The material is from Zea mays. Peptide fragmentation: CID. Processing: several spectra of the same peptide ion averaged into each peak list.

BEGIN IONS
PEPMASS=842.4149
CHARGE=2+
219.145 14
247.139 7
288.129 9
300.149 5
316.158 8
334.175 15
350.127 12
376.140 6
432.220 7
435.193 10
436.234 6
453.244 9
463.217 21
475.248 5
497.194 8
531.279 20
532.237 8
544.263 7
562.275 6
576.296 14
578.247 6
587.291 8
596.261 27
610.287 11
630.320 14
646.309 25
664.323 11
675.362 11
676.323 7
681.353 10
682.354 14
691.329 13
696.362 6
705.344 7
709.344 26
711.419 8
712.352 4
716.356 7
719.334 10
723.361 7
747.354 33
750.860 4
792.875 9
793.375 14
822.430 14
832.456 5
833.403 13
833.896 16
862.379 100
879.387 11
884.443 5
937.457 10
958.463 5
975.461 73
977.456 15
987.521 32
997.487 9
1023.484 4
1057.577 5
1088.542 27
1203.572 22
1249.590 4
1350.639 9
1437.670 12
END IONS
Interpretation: VFSFDLLDTDGGEIR (prob. 0.99)
Calculated mass: 1682.8152 Da
Share of listed intensity explained: 66%
Residues whose order the peaks leave open: G11-R15
Assignments: 531.28: y5+, 646.31: y6+, 747.35: y7+, 862.38: y8+, 975.46: y9+, 1088.54: y10+, 1203.57: y11+, 1350.64: y12+, 1437.67: y13+, 719.33: y13++, 792.88: y14++, 247.14: b2+, 334.18: b3+, 596.26: b5+, 709.34: b6+, 822.43: b7+, 937.46: b8+, 316.16: b3-H2O+, 578.25: b5-H2O+, 691.33: b6-H2O+, 219.15: a2+, 681.35: a6+, 833.40: precursor-H2O++, 833.90: precursor-NH3++, 300.15: int(GEI), 350.13: int(SFD), 463.22: int(SFDL), 497.19: int(FSFD), 793.38: y14++ iso1